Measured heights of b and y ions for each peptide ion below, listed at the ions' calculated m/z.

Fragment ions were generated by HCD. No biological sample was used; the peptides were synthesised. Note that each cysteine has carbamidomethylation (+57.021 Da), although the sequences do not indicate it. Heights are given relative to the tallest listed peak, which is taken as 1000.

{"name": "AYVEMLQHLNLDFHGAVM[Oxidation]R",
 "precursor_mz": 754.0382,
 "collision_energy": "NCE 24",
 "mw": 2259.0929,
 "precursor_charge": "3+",
 "peaks": [[175.119,208,"y1"],[235.108,749,"b2"],[334.176,206,"b3"],[417.208,788,"y7^2"],[463.219,177,"b4"],[549.281,399,"y5"],[588.285,155,"y10^2"],[600.298,154,"b10^2"],[713.356,617,"y12^2"],[714.353,147,"b12^2"],[777.386,195,"y13^2"],[833.928,511,"y14^2"],[899.448,406,"y15^2"],[920.446,176,"b16^2"],[963.969,1000,"y16^2"],[1013.503,852,"y17^2"],[1175.563,157,"y10"]]}

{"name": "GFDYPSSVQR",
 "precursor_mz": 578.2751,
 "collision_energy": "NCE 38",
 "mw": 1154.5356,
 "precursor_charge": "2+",
 "peaks": [[175.119,101,"y1"],[205.097,350,"b2"],[303.178,34,"y2"],[320.124,314,"b3"],[337.185,91,"y6^2"],[402.246,23,"y3"],[489.278,63,"y4"],[576.310,194,"y5"],[673.363,1000,"y6"],[836.426,152,"y7"],[951.453,122,"y8"]]}

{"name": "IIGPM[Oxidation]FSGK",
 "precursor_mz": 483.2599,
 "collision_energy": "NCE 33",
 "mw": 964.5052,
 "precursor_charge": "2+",
 "peaks": [[147.113,63,"y1"],[204.134,58,"y2"],[227.175,208,"b2"],[284.197,34,"b3"],[291.166,160,"y3"],[341.665,250,"y6^2"],[370.176,216,"y7^2"],[426.718,118,"y8^2"],[438.235,236,"y4"],[585.270,91,"y5"],[675.353,1000,"b6"],[682.323,153,"y6"],[739.344,979,"y7"],[852.428,122,"y8"]]}

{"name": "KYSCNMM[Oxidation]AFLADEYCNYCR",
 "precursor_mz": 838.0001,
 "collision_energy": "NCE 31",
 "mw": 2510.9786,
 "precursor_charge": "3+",
 "peaks": [[175.119,584,"y1"],[292.166,111,"b2"],[327.139,70,"b5^2"],[335.150,370,"y2"],[466.177,294,"b7^2"],[498.213,335,"y3"],[501.696,219,"b8^2"],[612.256,651,"y4"],[653.271,186,"b5"],[772.286,996,"y5"],[784.312,265,"b6"],[931.347,173,"b7"],[935.350,1000,"y6"],[1002.384,672,"b8"],[1064.392,554,"y7"],[1149.453,445,"b9"],[1179.419,629,"y8"],[1250.457,740,"y9"],[1262.537,151,"b10"],[1363.541,202,"y10"],[1448.601,65,"b12"]]}

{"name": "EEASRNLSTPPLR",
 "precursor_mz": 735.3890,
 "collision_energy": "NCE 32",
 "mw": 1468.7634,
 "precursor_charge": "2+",
 "peaks": [[175.119,708,"y1"],[330.130,142,"b3"],[482.309,593,"y4"],[606.346,1000,"y11^2"],[670.388,370,"y6"],[670.868,858,"y12^2"],[783.472,191,"y7"],[897.515,198,"y8"],[988.469,532,"b9"],[1295.659,172,"b12"]]}

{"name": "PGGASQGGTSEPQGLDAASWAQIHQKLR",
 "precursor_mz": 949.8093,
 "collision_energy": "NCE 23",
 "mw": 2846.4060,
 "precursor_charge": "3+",
 "peaks": [[155.081,26,"b2"],[175.119,124,"y1"],[212.103,90,"b3"],[283.140,266,"b4"],[288.203,106,"y2"],[341.211,28,"y5^2"],[370.172,148,"b5"],[416.298,117,"y3"],[461.783,58,"y7^2"],[497.301,95,"y8^2"],[498.231,227,"b6"],[544.357,157,"y4"],[555.252,52,"b7"],[590.341,103,"y9^2"],[612.274,69,"b8"],[633.857,110,"y10^2"],[669.375,59,"y11^2"],[681.415,335,"y5"],[704.894,315,"y12^2"],[713.321,82,"b9"],[762.408,118,"y13^2"],[794.500,136,"y6"],[800.353,67,"b10"],[818.950,37,"y14^2"],[847.460,100,"y15^2"],[922.558,188,"y7"],[929.396,560,"b11"],[960.016,1000,"y17^2"],[993.595,234,"y8"],[1024.537,147,"y18^2"],[1068.053,298,"y19^2"],[1118.577,168,"y20^2"],[1147.088,270,"y21^2"],[1152.536,110,"b24^2"],[1175.599,809,"y22^2"],[1179.675,154,"y9"],[1211.529,48,"b14"],[1216.565,53,"b25^2"],[1239.628,158,"y23^2"],[1266.707,220,"y10"],[1280.612,43,"b26^2"],[1283.144,283,"y24^2"],[1318.662,35,"y25^2"],[1324.613,53,"b15"],[1337.154,123,"b27^2"],[1337.744,68,"y11"],[1347.173,56,"y26^2"],[1375.684,28,"y27^2"],[1408.781,72,"y12"],[1439.640,85,"b16"],[1510.677,43,"b17"],[1523.808,47,"y13"],[1581.714,41,"b18"]]}

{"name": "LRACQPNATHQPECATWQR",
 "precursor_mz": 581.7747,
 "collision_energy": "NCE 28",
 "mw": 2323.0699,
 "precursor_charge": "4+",
 "peaks": [[175.119,94,"y1"],[251.134,104,"b4^2"],[270.192,59,"b2"],[295.656,96,"y4^2"],[303.178,138,"y2"],[315.163,181,"b5^2"],[341.230,22,"b3"],[363.689,35,"b6^2"],[411.190,102,"y6^2"],[420.711,29,"b7^2"],[438.200,125,"y10^3"],[456.229,116,"b8^2"],[489.257,435,"y3"],[501.260,261,"b4"],[501.909,31,"b13^3"],[524.237,121,"y8^2"],[555.252,33,"b14^3"],[565.927,431,"y14^3"],[575.283,163,"b10^2"],[588.267,22,"y9^2"],[590.305,583,"y4"],[629.319,1000,"b5"],[639.312,256,"b11^2"],[656.796,73,"y10^2"],[661.342,397,"y5"],[707.320,107,"y11^2"],[742.839,297,"y12^2"],[752.360,372,"b13^2"],[799.860,173,"y13^2"],[821.372,398,"y6"],[832.375,164,"b14^2"],[848.386,734,"y14^2"],[867.894,132,"b15^2"],[1047.468,366,"y8"],[1175.526,38,"y9"]]}

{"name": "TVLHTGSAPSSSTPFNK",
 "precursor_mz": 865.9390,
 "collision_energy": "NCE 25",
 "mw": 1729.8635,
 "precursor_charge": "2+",
 "peaks": [[147.113,115,"y1"],[451.266,493,"b4"],[505.277,771,"y4"],[552.314,276,"b5"],[709.339,878,"y14^2"],[765.881,1000,"y15^2"],[767.405,387,"b8"],[951.489,195,"b10"],[964.473,619,"y9"],[1035.510,192,"y10"],[1038.521,151,"b11"],[1179.564,677,"y12"],[1226.601,322,"b13"],[1280.612,980,"y13"]]}

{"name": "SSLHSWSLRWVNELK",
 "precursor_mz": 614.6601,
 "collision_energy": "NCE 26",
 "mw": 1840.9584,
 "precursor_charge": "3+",
 "peaks": [[147.113,298,"y1"],[175.071,69,"b2"],[260.197,511,"y2"],[425.214,204,"b4"],[512.246,83,"b5"],[527.775,64,"b9^2"],[572.827,58,"y9^2"],[620.815,26,"b10^2"],[665.867,226,"y10^2"],[670.349,75,"b11^2"],[709.383,869,"y11^2"],[727.370,169,"b12^2"],[777.912,1000,"y12^2"],[788.430,47,"y6"],[791.892,989,"b13^2"],[834.454,307,"y13^2"],[848.434,194,"b14^2"]]}

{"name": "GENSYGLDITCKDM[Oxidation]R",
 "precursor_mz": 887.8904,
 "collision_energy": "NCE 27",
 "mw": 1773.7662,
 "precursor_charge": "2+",
 "peaks": [[175.119,62,"y1"],[187.071,70,"b2"],[301.114,100,"b3"],[322.154,1000,"y2"],[388.146,246,"b4"],[437.181,126,"y3"],[527.736,22,"y8^2"],[551.210,127,"b5"],[565.276,106,"y4"],[608.231,57,"b6"],[612.789,206,"y10^2"],[694.321,326,"y11^2"],[721.315,107,"b7"],[725.307,252,"y5"],[737.837,236,"y12^2"],[794.858,508,"y13^2"],[826.355,565,"y6"],[836.342,203,"b8"],[859.380,65,"y14^2"],[939.439,491,"y7"],[949.426,106,"b9"],[1054.466,552,"y8"],[1167.550,183,"y9"],[1224.571,777,"y10"],[1387.634,169,"y11"],[1453.626,410,"b13"]]}

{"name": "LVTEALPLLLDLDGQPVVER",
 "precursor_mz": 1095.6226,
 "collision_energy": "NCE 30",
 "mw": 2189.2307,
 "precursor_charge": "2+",
 "peaks": [[175.119,64,"y1"],[213.160,69,"b2"],[304.162,70,"y2"],[314.207,57,"b3"],[403.230,76,"y3"],[443.250,50,"b4"],[514.287,360,"b5"],[599.351,312,"y5"],[627.371,161,"b6"],[724.424,28,"b7"],[727.410,25,"y6"],[782.441,83,"y14^2"],[784.431,349,"y7"],[837.508,60,"b8"],[838.983,46,"y15^2"],[899.458,183,"y8"],[950.592,51,"b9"],[1012.542,155,"y9"],[1127.569,274,"y10"],[1240.653,281,"y11"],[1353.737,120,"y12"],[1466.821,41,"y13"],[1563.874,1000,"y14"],[1676.958,70,"y15"]]}